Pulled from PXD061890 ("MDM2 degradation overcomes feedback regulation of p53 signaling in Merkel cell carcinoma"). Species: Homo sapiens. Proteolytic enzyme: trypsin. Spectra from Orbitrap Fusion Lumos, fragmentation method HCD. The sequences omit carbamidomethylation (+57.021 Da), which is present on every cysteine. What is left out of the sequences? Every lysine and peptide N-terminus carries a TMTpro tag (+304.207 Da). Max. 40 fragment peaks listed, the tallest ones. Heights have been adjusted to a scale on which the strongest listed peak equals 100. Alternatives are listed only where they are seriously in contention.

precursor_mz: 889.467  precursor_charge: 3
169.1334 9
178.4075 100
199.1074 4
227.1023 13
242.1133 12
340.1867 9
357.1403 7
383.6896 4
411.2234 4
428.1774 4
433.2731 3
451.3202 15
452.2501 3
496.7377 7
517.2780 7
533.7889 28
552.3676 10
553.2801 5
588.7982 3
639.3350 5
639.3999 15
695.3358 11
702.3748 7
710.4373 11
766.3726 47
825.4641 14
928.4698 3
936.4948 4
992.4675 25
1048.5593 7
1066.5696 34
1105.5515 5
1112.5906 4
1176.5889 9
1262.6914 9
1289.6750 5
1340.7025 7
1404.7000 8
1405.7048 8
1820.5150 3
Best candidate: M(+15.99)GGEAPELALDPVP(+15.99)QDASTK
Assignment confidence: 75%
Next best: other, 25%
Identified fragments: 451.3202 (y1 +K) | 552.3676 (y2 +T) | 639.3999 (y3 +S) | 710.4373 (y4 +A) | 825.4641 (y5 +D) | 1066.5696 (y7 +P(+15.99)Q) | 533.7889 (y7²⁺) | 1262.6914 (y9 +PV) | 452.2501 (b1 +M(+15.99)) | 695.3358 (b4 +GGE) | 766.3726 (b5 +A) | 992.4675 (b7 +PE) | 1105.5515 (b8 +L) | 1176.5889 (b9 +A) | 1289.6750 (b10 +L) | 1404.7000 (b11 +D) | 936.4948 (y6-NH3) | 1048.5593 (y7-H2O) | 702.3748 (b5-CH4SO) | 928.4698 (b7-CH4SO) | 1112.5906 (b9-CH4SO) | 1340.7025 (b11-CH4SO) | 199.1074 (int PE-CO) | 227.1023 (int PE) | 242.1133 (int P(+15.99)Q) | 340.1867 (int PEL) | 357.1403 (int P(+15.99)QD) | 411.2234 (int APEL) | 428.1774 (int P(+15.99)QDA) | 639.3350 (int PELALD) | 1405.7048 (b11 isotope)